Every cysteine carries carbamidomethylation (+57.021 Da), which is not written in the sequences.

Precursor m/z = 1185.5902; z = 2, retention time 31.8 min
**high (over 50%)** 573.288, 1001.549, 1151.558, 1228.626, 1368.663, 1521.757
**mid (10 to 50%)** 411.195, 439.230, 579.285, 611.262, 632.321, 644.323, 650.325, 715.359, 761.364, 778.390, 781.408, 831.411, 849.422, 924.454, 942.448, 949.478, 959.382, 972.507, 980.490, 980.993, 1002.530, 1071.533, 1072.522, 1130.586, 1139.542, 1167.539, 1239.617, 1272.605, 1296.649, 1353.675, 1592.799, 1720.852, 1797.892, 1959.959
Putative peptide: GAGGPAPAAGAAPAGGPAPSTAAAPAEEK
Match confidence: probable, 90%
Modifications: none | Elemental formula: C101H160N30O36 | Precursor error: +2.0 ppm | Matched intensity: 54% | Taxon: Homo sapiens | Measured neutral mass: 2369.166 Da
Assignments: 1521.757 y17; 573.288 y5; 1228.626 b17; 849.422 b12; 1071.533 y11; 1592.799 y18; 980.993 y23^2 isotope; 1720.852 y20; 650.325 b9; 644.323 y6; 980.490 y23^2; 831.411 b12-H2O; 1353.675 y15; 778.390 b11; 1239.617 y13; 1959.959 y23; 632.321 b9-H2O; 579.285 b8; 411.195 b6; 1797.892 b24; 1296.649 y14; 439.230 PAAGAA internal; 715.359 y7

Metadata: The sample under study is from Homo sapiens. Recorded for this sample: run type: fraction series; material: cell lysate tryptic digest; method: 2D SCX-RP UHPLC-MS/MS, short gradients; fraction: SCX 10 mM salt step. Fragmentation | HCD.